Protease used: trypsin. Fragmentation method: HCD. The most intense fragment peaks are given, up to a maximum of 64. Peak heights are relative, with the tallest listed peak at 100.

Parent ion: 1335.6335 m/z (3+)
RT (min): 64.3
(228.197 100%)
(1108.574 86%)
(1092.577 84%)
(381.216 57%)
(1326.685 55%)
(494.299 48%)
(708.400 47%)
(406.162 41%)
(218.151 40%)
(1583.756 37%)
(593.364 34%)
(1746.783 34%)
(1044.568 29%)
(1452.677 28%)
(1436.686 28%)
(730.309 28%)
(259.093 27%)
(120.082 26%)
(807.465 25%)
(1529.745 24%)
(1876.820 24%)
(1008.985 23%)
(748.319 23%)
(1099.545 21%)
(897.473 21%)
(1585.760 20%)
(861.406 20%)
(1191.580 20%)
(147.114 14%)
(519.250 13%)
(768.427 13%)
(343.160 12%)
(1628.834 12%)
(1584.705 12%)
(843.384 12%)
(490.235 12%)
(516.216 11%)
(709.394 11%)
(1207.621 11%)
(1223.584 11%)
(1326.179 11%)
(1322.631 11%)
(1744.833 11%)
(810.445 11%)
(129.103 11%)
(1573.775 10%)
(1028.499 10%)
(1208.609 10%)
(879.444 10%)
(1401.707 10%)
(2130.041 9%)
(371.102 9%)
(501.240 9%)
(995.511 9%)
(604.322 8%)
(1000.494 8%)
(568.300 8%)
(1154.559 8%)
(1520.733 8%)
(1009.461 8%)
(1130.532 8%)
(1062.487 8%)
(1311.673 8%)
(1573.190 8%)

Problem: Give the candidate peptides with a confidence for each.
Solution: EEFINDISGGKPLEVEMAGIEYM(ox)NDDPGMVDVLYAK
Probability: 0.95
Other possibilities: EEFINDISGGKPLEVEMAGIEYMNDDPGM(ox)VDVLYAK (prob. 0.05)

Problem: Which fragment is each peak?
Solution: 147.114 y1 | 218.151 y2 | 381.216 y3 | 494.299 y4 | 593.364 y5 | 708.400 y6 | 807.465 y7 | 995.511 y9 | 1092.577 y10 | 1207.621 y11 | 1322.631 y12 | 1436.686 y13 | 1746.783 y15 | 259.093 b2 | 406.162 b3 | 519.250 b4 | 748.319 b6 | 861.406 b7 | 1062.487 b10 | 1529.745 b14 | 1628.834 b15 | 879.444 b16²⁺ | 1008.985 b19²⁺ | 2130.041 b20 | 129.103 y1-H2O | 1520.733 y28-NH3²⁺ | 501.240 b4-H2O | 730.309 b6-H2O | 843.384 b7-H2O | 490.235 internal FIND | 568.300 internal PLEVE | 120.082 imm(F)

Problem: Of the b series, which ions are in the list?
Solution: b2, b3, b4, b6, b7, b10, b14, b15, b16, b19 and b20.

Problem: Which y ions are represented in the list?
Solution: y1, y2, y3, y4, y5, y6, y7, y9, y10, y11, y12, y13 and y15.

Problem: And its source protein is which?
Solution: Activating signal cointegrator 1 complex subunit 1 (ASCC1, Q8N9N2), residues 233 to 268.

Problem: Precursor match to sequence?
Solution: m/z (calc) = 1335.6212; error = +9.2 ppm.